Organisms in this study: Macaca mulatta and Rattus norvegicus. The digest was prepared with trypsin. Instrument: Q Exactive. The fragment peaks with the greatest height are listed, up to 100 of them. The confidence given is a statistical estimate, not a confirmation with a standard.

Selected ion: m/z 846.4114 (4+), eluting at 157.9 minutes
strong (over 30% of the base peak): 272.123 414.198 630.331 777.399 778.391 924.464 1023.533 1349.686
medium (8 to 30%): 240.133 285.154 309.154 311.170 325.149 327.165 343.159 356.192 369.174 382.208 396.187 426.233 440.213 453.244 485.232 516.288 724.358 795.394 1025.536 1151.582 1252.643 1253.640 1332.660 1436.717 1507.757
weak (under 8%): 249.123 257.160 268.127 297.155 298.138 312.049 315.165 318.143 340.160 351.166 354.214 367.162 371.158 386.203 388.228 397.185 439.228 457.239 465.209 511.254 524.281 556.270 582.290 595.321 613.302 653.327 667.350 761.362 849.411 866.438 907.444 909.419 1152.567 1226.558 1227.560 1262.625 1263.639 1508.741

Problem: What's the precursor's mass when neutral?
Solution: That works out to 3381.616 Da: (m/z − 1.00728) × 4.

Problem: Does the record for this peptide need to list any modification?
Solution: The answer is no.

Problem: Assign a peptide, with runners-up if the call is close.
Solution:
* AEAAAAPAAAAGPNQMSFTFASPTQVFFNGANVR (99%)

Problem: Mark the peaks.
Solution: 388.228 = y3, 516.288 = y5, 630.331 = y6, 777.399 = y7, 924.464 = y8, 1023.533 = y9, 1151.582 = y10, 1252.643 = y11, 1349.686 = y12, 1436.717 = y13, 1507.757 = y14, 272.123 = b3, 343.159 = b4, 414.198 = b5, 485.232 = b6, 582.290 = b7, 653.327 = b8, 724.358 = b9, 795.394 = b10, 866.438 = b11, 1262.625 = b15, 257.160 = y2-NH3, 613.302 = y6-NH3, 907.444 = y8-NH3, 1332.660 = y12-NH3, 325.149 = b4-H2O, 396.187 = b5-H2O, 315.165 = a4, 386.203 = a5, 457.239 = a6, 240.133 = internal-AAP, 249.123 = internal-FT, 285.154 = internal-ANV, 297.155 = internal-AAGP, 309.154 = internal-PTQ-H2O, 311.170 = internal-AAAP, 327.165 = internal-PTQ, 340.160 = internal-PNQ, 382.208 = internal-PAAAA, 426.233 = internal-PTQV, 439.228 = internal-PAAAAG, 1253.640 = y11 M+1, 1263.639 = b15 M+1

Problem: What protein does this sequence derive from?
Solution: ATP synthase F(1) complex subunit delta, mitochondrial (STK11, F7ERL9, Macaca mulatta), residues 23 to 56.

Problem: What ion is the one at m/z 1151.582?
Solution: The m/z 1151.582 peak is y10, meaning the last 10 residues (QVFFNGANVR), charge 1+.

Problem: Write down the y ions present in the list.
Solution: y3, y5, y6, y7, y8, y9, y10, y11, y12, y13 and y14.